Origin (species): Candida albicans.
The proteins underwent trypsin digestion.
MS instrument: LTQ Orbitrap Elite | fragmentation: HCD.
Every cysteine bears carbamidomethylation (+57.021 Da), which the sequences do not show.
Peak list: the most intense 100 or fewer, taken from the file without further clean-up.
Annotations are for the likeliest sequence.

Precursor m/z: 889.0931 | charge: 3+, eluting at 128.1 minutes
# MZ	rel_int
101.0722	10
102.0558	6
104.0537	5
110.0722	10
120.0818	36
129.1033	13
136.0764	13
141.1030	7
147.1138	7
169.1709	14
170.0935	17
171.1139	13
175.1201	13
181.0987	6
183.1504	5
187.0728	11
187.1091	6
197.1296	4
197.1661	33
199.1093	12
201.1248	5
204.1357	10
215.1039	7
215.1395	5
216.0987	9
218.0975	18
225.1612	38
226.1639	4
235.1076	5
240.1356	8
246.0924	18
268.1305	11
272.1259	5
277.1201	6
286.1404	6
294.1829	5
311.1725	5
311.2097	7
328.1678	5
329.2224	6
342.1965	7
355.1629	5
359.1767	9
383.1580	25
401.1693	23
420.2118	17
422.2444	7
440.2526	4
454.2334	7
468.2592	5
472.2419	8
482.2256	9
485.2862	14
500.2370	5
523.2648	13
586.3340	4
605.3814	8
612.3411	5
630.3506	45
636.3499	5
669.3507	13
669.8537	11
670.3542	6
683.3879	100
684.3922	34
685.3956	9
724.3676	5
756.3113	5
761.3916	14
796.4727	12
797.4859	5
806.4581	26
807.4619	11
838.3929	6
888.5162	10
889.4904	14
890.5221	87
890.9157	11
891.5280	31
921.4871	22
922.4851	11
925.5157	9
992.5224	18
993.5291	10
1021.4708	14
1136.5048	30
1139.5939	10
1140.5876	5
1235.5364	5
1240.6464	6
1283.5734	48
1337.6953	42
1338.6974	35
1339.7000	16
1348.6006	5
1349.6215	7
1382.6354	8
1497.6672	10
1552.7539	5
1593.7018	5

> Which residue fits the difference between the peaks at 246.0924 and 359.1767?
Gap: 113.0843 | Match: leucine or isoleucine (L/I) | Residue mass: 113.0841

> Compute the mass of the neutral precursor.
Multiplying (m/z − 1.00728) by 3 gives a neutral mass of 2664.257 Da.

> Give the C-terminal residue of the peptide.
Residue: arginine (R).

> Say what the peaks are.
175.12	y1
485.29	y4
586.33	y5
683.39	y6
342.20	y6^2
796.47	y7
925.52	y8
246.09	b2
359.18	b3
838.39	b7
1349.62	b12
1593.70	b14
468.26	y4-17
218.10	a2
286.14	internal DGL
311.17	internal PNV
102.06	E immonium
104.05	M immonium
110.07	H immonium
120.08	F immonium
684.39	y6 M+1
685.40	y6 M+2

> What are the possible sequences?
NMINDLHPDGLEEDFEIPTPNVR
Reliability: 99%

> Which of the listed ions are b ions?
b2, b3, b7, b12 and b14.